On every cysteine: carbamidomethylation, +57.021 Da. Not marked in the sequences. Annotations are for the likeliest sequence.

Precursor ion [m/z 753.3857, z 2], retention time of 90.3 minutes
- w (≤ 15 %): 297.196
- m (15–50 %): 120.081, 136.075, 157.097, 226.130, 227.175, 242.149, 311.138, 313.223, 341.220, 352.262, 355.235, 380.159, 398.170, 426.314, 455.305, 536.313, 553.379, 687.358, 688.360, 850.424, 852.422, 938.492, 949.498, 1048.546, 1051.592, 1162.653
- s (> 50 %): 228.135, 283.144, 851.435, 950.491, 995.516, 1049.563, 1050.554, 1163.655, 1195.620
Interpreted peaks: 120.081 imm F, 136.075 imm Y, 283.144 a2, 311.138 b2, 380.159 b3-H2O, 398.170 b3, 536.313 y4, 938.492 y8, 995.516 y9, 1195.620 y11
First choice: FYSLGSSLDITFR (strong, 90%)
Mods: none
Theoretical neutral mass: 1504.7562 Da
Precursor error: +0.4 ppm
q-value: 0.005
Source protein: Mannan-binding lectin serine protease 2 (MASP2, O00187)
Neutral mass: 1504.757 Da
Order not fixed by the main ion series: F1-Y2, S6-D9, I10-R13

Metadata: The sample was prepared from Homo sapiens. Recorded for this sample: material: hemodialysis membrane eluate; clinical group: end stage renal disease; treatment: hemodialysis; extract: chaotropic buffer elution; time: day 9; method: Orbitrap Exploris 480 with FAIMS. Proteins were subjected to digestion with trypsin. Fragmentation was done with HCD.